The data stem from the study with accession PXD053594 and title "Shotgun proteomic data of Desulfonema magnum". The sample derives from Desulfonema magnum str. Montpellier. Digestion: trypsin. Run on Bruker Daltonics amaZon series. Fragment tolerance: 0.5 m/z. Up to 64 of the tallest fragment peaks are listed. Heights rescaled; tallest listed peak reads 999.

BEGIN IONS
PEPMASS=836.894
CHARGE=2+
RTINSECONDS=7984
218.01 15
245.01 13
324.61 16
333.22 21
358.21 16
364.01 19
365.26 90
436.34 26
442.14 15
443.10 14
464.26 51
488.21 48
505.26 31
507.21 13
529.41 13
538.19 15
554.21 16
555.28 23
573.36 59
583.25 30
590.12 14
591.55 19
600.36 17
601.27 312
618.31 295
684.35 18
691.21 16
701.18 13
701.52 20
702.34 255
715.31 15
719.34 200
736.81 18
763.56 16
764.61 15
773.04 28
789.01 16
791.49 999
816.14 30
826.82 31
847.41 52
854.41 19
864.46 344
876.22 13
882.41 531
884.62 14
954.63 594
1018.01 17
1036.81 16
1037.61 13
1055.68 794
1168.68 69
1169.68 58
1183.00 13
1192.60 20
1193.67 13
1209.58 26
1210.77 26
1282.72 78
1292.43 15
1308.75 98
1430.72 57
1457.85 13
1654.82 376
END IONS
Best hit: GADFNITYPTEVFAK - 99%
Modified residues: none
Monoisotopic mass: 1671.8144 Da
Intensity explained: 80%
Bond coverage: 8 of 14
Residues whose order the peaks leave open: G1-A2, D3-F4, P9-E11, F13-K15
Peak labels: 365.26 y(3)+, 464.26 y(4)+, 488.21 b(5)-NH3+, 505.26 b(5)+, 601.27 b(6)-NH3+, 618.31 b(6)+, 702.34 b(7)-NH3+, 719.34 b(7)+, 773.04 y(13)++, 791.49 y(7)+, 864.46 b(8)-H2O+, 882.41 b(8)+, 954.63 y(8)+, 1055.68 y(9)+, 1168.68 y(10)+, 1169.68 y(10)+ isotope, 1209.58 b(11)+, 1282.72 y(11)+, 1308.75 b(12)+